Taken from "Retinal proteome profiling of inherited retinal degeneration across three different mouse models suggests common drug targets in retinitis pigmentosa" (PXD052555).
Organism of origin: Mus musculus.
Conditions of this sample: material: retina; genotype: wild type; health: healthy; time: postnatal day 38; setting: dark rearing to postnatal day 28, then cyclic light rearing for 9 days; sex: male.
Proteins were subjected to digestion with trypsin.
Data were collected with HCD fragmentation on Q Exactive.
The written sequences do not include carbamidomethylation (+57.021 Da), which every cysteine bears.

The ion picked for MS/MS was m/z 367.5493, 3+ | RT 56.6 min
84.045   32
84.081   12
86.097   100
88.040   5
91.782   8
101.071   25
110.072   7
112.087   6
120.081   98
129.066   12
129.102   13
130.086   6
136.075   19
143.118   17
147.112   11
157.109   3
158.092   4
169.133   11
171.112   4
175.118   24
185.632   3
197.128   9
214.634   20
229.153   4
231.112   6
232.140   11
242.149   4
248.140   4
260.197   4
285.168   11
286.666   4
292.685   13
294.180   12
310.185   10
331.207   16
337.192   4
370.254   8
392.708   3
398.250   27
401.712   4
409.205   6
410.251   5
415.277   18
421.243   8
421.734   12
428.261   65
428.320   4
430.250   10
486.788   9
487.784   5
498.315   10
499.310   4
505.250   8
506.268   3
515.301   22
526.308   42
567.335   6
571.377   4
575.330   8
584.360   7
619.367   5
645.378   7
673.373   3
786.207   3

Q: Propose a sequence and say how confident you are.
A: RAGLQFPVGR (confidence 99%)

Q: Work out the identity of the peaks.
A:
84.045 imm Q-NH3
86.097 imm L/I
101.071 imm Q
112.087 imm R-NH3
120.081 imm F
129.066 int(AG)
143.118 int(GL-CO)
157.109 y1-H2O
158.092 y1-NH3
169.133 int(PV-CO)
171.112 int(GL)
175.118 y1
197.128 int(PV)
214.634 y4^2
232.140 y2
242.149 int(LQ)
285.168 b3
331.207 y3
337.192 b6^2
370.254 a4
398.250 b4
410.251 y4-H2O
428.261 y4
498.315 a5
526.308 b5
575.330 y5
645.378 a6
673.373 b6